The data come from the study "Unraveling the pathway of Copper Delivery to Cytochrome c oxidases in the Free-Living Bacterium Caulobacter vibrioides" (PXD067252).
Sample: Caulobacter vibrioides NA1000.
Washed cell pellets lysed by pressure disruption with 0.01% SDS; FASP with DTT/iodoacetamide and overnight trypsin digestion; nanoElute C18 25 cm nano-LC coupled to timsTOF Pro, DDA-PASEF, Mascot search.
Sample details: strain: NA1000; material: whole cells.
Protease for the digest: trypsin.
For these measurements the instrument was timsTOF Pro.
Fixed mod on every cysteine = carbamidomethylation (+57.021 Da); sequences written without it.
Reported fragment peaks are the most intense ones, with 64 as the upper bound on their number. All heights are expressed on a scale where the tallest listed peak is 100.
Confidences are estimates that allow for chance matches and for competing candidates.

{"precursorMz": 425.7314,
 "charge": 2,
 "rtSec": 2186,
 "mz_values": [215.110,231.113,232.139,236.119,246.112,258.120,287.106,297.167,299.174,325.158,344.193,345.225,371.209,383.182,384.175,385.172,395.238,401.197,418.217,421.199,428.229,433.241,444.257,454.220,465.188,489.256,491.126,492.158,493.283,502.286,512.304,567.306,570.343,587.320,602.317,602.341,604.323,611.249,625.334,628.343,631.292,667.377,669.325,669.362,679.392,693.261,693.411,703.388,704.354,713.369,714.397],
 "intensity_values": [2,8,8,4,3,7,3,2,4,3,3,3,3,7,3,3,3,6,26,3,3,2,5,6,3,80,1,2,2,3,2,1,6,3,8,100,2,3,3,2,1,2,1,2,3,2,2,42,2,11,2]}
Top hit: FTIAWGR
Probability: 0.99
PTMs: none; Chemical formula: C41H59N11O9; Mass error: -1.7 ppm; Matched intensity: 68%; Backbone bonds with an ion: 5 of 6; Protein: tRNA pseudouridine synthase B (truB, P58063); Protein positions: 77-83; Species: Caulobacter vibrioides; Measured neutral mass: 849.448 Da
Marked peaks: y2+ (232.139); y3+ (418.217); y4+ (489.256); y5+ (602.341); y6+ (703.388); b4+ (433.241); y2-NH3+ (215.110); y3-NH3+ (401.197); b2-H2O+ (231.113); b3-H2O+ (344.193); int(IAW) (371.209); int(IAWG) (428.229)